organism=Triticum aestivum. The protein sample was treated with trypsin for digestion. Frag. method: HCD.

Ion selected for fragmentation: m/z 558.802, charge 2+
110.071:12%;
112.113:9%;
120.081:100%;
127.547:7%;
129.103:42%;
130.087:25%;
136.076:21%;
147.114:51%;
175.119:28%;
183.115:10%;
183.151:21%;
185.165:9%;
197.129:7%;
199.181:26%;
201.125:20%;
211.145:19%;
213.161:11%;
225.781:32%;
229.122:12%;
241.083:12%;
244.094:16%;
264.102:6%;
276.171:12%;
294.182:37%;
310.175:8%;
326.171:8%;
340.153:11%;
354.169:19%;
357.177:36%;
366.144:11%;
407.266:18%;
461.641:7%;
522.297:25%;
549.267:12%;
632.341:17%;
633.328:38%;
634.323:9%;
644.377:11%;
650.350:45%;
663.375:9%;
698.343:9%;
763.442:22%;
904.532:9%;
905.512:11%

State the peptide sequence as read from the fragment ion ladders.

The 2+ precursor at m/z 558.802 corresponds to a neutral mass of 1115.589 Da.

y series, read from the C-terminus, beginning at water plus a proton (19.018):
y1 147.114: +128.096 = K
y2 294.182: +147.068 = F
y3 407.266: +113.084 = L/I
y4 522.297: +115.031 = D
y5 650.350: +128.053 = Q
y6 763.442: +113.092 = L/I
Subtract the last y ion from the whole peptide (MH+): 353.15 = a stretch of undetermined residues

The b series goes from the N-terminus, and its starting value is a proton (1.007):
b2 241.083: +240.076 = tentatively C + H, order unknown
b3 354.169: +113.086 = L/I

That gives {240.076}LLQDLFK; these steps do not settle the rest. I and L are not distinguished.

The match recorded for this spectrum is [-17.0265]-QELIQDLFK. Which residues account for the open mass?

240.076 Da is [-17.0265]-QE, whose residues add up to 240.075.
The whole peptide comes to 1115.586 Da, against 1115.589 measured.

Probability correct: 99%
Fragment ions:
147.11 y1
294.18 y2
407.27 y3
522.30 y4
650.35 y5
763.44 y6
241.08 b2
354.17 b3
129.10 y1-H2O
130.09 y1-NH3
276.17 y2-H2O
632.34 y5-H2O
633.33 y5-NH3
326.17 a3
244.09 internal-QD
357.18 internal-IQD
120.08 imm. F